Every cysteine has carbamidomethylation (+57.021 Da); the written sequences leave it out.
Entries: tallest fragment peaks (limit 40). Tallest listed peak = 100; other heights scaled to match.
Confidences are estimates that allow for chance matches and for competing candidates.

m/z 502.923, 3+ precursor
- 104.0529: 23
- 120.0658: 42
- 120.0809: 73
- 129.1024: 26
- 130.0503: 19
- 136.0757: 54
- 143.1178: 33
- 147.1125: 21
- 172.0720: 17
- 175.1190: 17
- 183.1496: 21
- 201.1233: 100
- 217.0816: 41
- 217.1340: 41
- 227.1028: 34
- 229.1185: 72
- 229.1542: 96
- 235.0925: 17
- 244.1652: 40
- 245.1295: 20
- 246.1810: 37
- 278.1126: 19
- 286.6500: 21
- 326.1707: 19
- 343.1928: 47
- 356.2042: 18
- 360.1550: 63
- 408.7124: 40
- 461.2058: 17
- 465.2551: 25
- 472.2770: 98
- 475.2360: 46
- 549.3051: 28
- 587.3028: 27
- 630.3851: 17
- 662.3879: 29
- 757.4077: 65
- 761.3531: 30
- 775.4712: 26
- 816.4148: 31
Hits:
1. GGYMEIVGLDPEVK | 90%
Mods: none | Molecular formula: C67H107N15O22S | Theoretical neutral mass: 1505.7436 Da | Intensity explained: 32% | Observed mass: 1505.747 Da | Order taken from the database: G1-Y3, M4-V7, G8-L9, P11-E12
Ions assigned: [(472.28, "y4"), (229.15, "y2-NH3"), (757.41, "y7"), (136.08, "Y immonium"), (246.18, "y2"), (587.30, "y5"), (129.10, "y1-H2O"), (104.05, "M immonium"), (147.11, "y1"), (326.17, "int LDP"), (278.11, "b3")]

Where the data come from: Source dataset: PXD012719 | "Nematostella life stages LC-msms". Biological source: Nematostella vectensis. Digestion protease: trypsin. Instrument: Q Exactive; fragmentation: HCD.